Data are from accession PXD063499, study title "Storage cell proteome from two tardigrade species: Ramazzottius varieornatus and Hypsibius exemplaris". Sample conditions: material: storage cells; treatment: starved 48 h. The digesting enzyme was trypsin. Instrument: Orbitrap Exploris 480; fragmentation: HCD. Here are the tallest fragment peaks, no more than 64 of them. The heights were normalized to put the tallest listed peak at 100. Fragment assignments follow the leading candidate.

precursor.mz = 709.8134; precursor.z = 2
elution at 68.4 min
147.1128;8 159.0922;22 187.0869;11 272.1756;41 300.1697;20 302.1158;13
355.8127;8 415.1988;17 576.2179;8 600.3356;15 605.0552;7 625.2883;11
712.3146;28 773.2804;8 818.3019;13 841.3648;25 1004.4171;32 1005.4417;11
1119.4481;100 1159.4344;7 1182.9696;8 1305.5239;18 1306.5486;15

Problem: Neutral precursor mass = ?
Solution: It is 1417.612 Da, since (m/z − 1.00728) × 2 gives that value.

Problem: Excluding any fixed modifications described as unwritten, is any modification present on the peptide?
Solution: Negative.

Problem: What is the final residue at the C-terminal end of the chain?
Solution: Lysine, K.

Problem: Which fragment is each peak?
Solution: 147.1128 (y1), 159.0922 (immonium W), 272.1756 (a2), 300.1697 (b2), 302.1158 (internal WD), 415.1988 (b3), 625.2883 (y5), 712.3146 (y6), 841.3648 (y7), 1004.4171 (y8), 1119.4481 (y9), 1305.5239 (y10)

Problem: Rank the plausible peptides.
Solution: IWDYESGEYEK
Assignment confidence: 0.90
Alternatives: none

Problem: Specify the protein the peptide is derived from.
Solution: Lissencephaly-1 homolog (RvY_14234-1, A0A1D1VQM2, Ramazzottius varieornatus), residues 147 to 157.

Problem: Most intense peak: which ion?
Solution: m/z 1119.4481, ion y9, the last 9 residues (DYESGEYEK), charge 1+.